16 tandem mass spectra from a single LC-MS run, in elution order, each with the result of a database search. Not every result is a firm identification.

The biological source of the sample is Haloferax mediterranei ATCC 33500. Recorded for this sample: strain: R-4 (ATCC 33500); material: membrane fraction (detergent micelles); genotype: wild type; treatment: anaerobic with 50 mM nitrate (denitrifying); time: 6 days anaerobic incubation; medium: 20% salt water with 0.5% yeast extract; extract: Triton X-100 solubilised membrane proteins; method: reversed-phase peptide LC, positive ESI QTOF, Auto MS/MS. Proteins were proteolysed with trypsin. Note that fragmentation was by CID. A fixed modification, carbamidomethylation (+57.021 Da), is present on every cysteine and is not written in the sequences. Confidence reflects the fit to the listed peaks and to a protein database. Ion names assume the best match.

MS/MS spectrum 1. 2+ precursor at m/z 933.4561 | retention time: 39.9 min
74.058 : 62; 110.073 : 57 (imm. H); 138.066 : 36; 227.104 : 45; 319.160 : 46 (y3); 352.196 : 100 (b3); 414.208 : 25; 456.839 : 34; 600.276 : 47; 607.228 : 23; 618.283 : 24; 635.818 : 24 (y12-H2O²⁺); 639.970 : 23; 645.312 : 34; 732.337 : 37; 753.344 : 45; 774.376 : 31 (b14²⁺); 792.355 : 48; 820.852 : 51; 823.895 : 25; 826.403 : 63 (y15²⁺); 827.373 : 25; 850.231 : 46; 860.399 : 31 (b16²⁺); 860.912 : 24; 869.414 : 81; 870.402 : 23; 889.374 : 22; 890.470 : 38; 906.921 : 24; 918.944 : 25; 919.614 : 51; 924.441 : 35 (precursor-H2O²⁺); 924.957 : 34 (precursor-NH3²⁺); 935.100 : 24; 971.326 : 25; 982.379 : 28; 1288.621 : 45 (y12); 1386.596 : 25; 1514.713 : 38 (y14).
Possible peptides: {"TLHPEDGSPIIVEHGDK + a sodium ion in place of a proton (+21.982 Da) (site open)": "low"}

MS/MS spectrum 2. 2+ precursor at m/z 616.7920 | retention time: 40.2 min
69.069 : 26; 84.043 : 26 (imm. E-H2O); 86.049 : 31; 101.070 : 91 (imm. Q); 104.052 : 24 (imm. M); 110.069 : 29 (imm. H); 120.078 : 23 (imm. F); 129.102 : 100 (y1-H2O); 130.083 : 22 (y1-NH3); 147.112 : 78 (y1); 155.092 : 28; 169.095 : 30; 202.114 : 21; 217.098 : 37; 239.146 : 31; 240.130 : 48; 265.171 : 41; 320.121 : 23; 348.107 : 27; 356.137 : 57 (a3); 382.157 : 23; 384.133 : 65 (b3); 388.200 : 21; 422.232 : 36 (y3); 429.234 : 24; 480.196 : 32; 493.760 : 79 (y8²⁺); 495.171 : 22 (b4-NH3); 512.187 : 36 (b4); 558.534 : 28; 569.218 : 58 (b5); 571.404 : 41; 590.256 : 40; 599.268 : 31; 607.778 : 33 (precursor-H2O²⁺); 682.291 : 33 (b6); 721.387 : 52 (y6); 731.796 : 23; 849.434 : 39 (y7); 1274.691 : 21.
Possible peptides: {"(+27.99)-SMHQGIEFQK": "moderate", "S(+27.99)MHQGIEFQK": "very low"}
These differ only in where the modification sits.

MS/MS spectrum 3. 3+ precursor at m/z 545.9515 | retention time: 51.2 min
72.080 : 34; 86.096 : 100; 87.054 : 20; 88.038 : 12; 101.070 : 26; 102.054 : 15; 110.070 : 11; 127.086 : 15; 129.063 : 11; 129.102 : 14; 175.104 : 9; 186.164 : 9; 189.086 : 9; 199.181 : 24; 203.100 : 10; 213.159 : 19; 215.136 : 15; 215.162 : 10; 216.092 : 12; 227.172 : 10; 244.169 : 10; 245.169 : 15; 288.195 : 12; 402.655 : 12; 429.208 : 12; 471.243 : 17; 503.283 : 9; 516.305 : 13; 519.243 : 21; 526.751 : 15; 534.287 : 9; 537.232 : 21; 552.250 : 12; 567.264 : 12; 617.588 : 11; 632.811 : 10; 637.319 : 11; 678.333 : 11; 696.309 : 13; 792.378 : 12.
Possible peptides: no reliable match

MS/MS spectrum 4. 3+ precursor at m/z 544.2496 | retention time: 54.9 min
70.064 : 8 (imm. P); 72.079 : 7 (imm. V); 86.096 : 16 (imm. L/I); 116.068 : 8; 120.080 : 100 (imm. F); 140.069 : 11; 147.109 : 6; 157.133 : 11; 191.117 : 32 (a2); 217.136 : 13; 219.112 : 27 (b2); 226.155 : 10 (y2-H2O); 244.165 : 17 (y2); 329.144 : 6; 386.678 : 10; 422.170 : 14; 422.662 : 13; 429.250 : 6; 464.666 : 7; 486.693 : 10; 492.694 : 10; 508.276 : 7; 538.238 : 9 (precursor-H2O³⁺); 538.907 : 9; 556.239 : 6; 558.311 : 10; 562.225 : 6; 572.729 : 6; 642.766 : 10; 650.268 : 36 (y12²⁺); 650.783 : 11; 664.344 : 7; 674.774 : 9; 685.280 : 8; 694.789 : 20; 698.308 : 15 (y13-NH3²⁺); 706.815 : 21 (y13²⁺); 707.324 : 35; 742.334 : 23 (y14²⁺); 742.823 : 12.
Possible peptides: {"FAIGVDSDQSVTEPK and a calcium ion in place of two protons (+37.947 Da), position not fixed by the fragments": "low"}

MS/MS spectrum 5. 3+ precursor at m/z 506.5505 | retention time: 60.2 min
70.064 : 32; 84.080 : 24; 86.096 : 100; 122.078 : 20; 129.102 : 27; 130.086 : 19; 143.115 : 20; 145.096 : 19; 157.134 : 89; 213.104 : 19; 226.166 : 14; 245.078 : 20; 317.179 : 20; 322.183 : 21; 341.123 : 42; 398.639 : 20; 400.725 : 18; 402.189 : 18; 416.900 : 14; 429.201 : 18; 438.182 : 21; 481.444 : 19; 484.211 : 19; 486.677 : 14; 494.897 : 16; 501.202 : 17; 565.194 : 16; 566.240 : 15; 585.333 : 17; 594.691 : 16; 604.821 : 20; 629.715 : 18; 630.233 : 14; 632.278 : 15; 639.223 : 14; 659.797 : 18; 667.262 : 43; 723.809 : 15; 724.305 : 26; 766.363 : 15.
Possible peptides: no peptide assigned

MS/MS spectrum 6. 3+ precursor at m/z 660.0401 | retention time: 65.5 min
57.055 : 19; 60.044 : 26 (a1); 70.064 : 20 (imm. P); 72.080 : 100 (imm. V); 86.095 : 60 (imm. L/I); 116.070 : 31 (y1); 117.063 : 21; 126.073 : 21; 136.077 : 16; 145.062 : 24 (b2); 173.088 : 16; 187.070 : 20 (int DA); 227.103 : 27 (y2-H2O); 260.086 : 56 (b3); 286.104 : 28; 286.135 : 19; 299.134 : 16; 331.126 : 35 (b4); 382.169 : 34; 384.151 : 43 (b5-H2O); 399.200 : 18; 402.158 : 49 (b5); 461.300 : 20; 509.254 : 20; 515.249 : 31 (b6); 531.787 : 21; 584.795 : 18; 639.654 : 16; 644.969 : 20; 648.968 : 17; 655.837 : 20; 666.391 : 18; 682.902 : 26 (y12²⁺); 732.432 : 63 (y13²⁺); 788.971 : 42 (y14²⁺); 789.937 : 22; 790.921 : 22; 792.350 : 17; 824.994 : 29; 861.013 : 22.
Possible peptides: {"SGDAAIVTVRPQKPLSIEP": "high"}

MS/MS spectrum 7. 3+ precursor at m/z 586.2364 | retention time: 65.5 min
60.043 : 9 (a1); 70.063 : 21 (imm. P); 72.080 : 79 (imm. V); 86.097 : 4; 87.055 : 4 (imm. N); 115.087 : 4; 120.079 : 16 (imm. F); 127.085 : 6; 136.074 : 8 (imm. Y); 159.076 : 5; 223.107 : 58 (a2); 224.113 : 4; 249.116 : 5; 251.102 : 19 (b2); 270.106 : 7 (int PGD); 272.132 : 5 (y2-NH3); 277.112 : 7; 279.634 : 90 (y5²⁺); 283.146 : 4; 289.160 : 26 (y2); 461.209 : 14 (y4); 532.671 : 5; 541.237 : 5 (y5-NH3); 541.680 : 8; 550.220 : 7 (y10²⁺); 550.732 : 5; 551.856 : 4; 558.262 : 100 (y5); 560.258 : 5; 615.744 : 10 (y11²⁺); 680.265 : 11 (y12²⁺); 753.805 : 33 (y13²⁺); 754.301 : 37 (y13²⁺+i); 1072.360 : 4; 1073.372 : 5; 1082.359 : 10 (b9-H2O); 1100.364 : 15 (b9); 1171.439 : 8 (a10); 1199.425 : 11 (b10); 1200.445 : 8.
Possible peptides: {"SYFEMMDSSVPGDNR with a sodium ion in place of a proton (+21.982 Da) (unlocalised)": "high"}

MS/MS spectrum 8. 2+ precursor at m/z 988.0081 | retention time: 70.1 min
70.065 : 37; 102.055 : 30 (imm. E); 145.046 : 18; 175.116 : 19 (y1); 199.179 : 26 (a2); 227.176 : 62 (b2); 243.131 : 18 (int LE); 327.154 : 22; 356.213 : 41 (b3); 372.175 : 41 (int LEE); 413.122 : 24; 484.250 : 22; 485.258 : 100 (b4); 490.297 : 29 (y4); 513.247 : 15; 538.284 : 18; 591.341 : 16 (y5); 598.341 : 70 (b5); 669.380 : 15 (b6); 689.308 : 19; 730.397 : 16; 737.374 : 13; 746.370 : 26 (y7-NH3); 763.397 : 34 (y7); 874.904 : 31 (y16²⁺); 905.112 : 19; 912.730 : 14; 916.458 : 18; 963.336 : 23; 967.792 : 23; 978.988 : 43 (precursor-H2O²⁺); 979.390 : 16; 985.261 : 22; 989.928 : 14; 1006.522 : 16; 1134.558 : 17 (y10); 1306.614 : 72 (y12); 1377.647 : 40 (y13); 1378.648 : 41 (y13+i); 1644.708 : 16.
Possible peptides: {"LLEEIAN(+0.98)GEELGDTTTLR": "high"}

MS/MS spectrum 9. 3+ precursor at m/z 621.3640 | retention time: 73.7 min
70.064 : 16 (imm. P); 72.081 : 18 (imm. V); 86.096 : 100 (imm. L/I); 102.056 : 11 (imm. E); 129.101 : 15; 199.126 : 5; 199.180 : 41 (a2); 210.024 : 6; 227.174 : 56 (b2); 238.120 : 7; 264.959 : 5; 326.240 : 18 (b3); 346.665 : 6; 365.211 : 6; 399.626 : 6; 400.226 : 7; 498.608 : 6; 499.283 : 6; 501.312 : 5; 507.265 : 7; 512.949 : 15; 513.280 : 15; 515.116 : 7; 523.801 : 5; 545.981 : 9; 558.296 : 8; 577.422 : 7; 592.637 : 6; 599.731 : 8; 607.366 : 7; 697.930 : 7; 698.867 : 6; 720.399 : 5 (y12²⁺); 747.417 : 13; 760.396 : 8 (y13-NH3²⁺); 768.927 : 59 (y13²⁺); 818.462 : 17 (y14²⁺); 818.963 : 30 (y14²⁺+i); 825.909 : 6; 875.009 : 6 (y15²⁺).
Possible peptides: {"IIVPVKEHINIDTISK(+43.01)": "very low", "IIVPVK(+43.01)EHINIDTISK": "very low"}
These differ only in where the modification sits.

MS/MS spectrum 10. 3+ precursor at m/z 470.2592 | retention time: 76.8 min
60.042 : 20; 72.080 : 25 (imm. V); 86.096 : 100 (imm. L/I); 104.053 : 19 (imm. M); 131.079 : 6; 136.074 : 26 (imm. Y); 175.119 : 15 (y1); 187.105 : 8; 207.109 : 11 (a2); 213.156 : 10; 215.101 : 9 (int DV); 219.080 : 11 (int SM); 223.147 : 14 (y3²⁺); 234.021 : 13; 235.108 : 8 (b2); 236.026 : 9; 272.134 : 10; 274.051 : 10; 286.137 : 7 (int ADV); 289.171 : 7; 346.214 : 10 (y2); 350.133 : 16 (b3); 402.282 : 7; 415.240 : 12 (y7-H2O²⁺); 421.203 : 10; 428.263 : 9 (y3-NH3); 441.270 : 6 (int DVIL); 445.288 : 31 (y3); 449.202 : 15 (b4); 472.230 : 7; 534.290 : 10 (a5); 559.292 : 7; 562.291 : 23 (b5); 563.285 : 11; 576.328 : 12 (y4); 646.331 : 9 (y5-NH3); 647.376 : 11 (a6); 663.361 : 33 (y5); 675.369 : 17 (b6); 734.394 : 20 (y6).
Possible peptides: {"YADVILASMVK(+43.01)R": "high"}

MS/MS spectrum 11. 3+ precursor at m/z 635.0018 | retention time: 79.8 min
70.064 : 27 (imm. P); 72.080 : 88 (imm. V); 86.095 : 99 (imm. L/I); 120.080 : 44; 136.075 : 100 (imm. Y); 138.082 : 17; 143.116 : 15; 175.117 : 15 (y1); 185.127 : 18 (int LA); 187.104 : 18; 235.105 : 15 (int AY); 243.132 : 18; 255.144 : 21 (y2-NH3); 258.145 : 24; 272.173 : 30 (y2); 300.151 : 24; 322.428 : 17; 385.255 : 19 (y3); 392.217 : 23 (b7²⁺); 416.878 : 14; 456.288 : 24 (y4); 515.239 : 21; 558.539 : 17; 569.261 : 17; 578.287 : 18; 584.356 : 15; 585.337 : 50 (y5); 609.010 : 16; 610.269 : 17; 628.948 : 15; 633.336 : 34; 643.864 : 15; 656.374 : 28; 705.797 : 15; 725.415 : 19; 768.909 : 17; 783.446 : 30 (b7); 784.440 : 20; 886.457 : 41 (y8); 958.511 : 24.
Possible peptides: {"K(+43.01)QLAVEAYADSVEALPR": "very low"}

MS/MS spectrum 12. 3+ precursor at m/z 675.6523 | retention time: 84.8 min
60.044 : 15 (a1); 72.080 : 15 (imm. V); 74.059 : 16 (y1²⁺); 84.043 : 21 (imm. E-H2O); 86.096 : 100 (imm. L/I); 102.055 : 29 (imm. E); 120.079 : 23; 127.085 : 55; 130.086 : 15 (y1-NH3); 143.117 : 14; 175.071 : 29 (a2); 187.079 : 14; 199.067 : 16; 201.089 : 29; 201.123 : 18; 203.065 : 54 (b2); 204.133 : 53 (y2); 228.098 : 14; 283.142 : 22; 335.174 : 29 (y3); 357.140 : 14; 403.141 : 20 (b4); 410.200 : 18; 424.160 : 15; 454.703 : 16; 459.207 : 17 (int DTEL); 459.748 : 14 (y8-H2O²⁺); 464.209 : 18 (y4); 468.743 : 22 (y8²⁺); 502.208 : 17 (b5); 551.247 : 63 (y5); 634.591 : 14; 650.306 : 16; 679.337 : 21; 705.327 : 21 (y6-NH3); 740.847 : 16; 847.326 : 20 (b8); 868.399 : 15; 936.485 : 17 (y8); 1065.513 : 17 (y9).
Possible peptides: {"SDAEVDTELETLK(+43.01)SEMGK": "moderate"}

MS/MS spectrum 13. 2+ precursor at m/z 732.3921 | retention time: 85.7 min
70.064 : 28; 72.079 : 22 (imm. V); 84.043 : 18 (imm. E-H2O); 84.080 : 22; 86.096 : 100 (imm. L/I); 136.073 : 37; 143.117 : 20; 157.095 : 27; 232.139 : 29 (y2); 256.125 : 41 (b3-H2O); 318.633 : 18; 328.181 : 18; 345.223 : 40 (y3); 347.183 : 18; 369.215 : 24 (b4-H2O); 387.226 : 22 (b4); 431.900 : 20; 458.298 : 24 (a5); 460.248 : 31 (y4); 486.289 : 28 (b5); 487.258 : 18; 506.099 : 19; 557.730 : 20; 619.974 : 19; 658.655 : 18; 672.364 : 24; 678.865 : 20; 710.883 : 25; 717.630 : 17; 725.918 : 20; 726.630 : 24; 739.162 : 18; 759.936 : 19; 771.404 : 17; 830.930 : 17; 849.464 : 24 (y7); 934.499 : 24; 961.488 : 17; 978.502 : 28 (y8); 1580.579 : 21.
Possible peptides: {"VSSLVEFAK(+43.01)DIGR": "high"}

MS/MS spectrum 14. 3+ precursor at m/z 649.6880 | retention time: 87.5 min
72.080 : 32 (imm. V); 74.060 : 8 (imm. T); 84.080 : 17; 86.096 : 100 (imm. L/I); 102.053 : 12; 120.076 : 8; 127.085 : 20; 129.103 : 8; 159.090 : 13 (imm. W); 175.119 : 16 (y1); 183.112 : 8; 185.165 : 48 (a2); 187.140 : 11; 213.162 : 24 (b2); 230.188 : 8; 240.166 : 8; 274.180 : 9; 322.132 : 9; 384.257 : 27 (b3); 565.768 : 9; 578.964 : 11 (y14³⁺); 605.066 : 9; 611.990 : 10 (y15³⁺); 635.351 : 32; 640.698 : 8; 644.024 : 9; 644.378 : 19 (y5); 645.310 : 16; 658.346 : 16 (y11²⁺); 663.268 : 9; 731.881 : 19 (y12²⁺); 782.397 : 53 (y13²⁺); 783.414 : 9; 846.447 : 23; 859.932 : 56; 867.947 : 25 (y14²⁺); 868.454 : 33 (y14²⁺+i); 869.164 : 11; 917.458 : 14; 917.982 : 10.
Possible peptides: {"IVK(+43.01)TFWALDADLAERR": "low"}

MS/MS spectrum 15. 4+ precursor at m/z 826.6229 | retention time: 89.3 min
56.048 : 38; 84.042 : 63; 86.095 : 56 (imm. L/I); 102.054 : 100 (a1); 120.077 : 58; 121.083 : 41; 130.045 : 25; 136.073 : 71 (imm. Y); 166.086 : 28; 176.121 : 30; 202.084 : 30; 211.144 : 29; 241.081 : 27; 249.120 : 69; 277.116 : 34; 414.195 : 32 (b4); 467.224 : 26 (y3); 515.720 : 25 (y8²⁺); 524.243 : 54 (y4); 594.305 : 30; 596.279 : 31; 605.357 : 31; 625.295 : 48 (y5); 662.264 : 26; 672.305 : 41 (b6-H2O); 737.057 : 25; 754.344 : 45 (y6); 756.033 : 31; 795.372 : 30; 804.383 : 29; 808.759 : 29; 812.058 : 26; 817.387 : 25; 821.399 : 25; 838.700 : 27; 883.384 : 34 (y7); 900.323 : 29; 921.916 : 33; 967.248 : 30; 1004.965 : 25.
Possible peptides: {"ENGLFESEITSTEGHTFEYTFEETGEYR picked at isotope +1": "moderate", "EN(+0.98)GLFESEITSTEGHTFEYTFEETGEYR": "very low"}
Deamidation and a 13C precursor both add about 1 Da.

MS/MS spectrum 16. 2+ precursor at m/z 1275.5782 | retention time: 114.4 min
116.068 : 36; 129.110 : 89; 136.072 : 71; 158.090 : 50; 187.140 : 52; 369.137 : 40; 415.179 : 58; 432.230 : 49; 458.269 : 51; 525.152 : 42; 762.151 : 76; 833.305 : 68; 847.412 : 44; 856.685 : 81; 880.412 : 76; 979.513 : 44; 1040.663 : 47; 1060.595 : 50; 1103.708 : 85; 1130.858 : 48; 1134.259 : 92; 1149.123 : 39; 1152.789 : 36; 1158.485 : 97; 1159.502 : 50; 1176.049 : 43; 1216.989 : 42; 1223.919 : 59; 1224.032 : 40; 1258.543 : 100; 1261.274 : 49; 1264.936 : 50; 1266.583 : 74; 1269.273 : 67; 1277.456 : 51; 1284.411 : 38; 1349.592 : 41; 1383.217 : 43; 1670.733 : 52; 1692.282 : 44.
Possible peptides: no reliable match